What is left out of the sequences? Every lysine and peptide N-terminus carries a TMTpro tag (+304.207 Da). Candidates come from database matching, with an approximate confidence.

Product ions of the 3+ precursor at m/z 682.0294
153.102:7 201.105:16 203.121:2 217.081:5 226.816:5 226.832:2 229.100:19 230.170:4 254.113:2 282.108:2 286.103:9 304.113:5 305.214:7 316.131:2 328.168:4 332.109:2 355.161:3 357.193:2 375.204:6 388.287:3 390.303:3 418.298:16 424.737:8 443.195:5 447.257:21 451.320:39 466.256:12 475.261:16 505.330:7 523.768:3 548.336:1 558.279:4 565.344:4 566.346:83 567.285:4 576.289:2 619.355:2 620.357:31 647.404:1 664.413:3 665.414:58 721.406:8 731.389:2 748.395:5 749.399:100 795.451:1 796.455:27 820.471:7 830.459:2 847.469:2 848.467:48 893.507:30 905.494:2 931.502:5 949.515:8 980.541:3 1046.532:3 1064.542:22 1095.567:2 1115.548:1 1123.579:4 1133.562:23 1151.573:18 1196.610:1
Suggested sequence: LSDEVTDSPMVDK [99%]
Precursor error: -1.3 ppm
Cleavages seen: 12 of 12
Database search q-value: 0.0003
Residues the ladder does not order: none
Annotated peaks: y1 = 451.320, y2 = 566.346, y3 = 665.414, y4 = 796.455, y5 = 893.507, y5²⁺ = 447.257, y6 = 980.541, y7 = 1095.567, y8 = 1196.610, b1 = 418.298, b2 = 505.330, b3 = 620.357, b4 = 749.399, b5 = 848.467, b6 = 949.515, b7 = 1064.542, b8 = 1151.573, y2-H2O = 548.336, y3-H2O = 647.404, b4-H2O = 731.389, b5-H2O = 830.459, b6-H2O = 931.502, b7-H2O = 1046.532, b8-H2O = 1133.562, a1 = 390.303, a4 = 721.406, a5 = 820.471, a8 = 1123.579, int PM-CO = 201.105, int TD = 217.081, int PM = 229.100, int TDS-H2O = 286.103, int TDS = 304.113, int SPM = 316.131, int PMV = 328.168, int SDE = 332.109, int PMVD = 443.195, intact tag = 305.214

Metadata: Proteolysis: trypsin. MS used: Orbitrap Fusion Lumos.